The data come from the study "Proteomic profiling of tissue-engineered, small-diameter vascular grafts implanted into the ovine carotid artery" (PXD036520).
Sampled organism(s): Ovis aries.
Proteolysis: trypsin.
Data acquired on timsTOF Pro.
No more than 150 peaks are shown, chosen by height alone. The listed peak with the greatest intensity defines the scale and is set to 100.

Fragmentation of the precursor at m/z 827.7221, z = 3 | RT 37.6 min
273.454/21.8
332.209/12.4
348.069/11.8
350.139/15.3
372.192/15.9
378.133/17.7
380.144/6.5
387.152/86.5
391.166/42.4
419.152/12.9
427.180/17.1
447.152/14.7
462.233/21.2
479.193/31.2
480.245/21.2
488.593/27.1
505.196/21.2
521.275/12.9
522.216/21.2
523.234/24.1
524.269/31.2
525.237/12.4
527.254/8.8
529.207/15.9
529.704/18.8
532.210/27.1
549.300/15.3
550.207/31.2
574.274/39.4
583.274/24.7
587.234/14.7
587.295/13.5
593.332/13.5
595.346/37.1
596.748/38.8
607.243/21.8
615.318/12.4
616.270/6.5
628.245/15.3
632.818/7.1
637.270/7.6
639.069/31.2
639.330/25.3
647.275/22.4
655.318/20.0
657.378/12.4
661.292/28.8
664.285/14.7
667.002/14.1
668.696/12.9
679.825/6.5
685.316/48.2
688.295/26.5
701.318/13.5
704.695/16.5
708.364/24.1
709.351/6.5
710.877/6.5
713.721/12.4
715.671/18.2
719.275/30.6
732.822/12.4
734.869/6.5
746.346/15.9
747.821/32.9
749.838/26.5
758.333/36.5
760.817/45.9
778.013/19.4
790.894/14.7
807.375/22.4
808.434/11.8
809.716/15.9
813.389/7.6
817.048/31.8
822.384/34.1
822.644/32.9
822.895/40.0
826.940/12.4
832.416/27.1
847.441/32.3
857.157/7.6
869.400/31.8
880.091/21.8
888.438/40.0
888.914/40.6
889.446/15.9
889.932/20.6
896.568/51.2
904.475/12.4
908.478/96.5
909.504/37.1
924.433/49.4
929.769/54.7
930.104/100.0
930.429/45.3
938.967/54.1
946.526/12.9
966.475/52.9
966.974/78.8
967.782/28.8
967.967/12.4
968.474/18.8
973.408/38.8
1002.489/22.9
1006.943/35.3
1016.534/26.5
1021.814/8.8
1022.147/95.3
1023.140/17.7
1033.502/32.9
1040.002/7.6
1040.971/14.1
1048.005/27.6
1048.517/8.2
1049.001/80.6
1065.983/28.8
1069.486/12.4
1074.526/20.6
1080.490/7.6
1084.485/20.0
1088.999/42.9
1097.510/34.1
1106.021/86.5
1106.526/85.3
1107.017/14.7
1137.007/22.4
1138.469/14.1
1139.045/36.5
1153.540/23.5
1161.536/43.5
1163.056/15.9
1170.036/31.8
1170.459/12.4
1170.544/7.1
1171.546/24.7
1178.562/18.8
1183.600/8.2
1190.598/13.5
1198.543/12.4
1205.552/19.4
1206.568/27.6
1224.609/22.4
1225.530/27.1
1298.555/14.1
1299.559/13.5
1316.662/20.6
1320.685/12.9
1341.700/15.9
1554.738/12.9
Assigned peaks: y8 (908.478), b4 (387.152), y17++ isotope (966.974), y17++ (966.475), y20-NH3++ (1161.536), y15++ (888.438), y20++ (1170.036), b5 (550.207), b19-H2O++ (1065.983), y18++ (1048.005), b5-H2O (532.210), b7-H2O (688.295), y6 (708.364), b6 (607.243), y4-H2O (462.233), y4 (480.245), a5 (522.216), y21++ (1205.552), b12 (1298.555), y5 (593.332), b12 isotope (1299.559), y10 (1183.600), y20++ isotope (1170.544)
Match: AAEDYGVTKTDM(ox)FQTVDLFEGK
ID confidence: 90%
Formula: C109H165N25O39S
Calculated monoisotopic mass: 2480.1417 Da
Backbone bonds with an ion: 11 of 21
Neutral mass: 2480.144 Da
Residues the ladder does not order: E3-D4, T8-M12, F13-Q14, T15-V16, F19-K22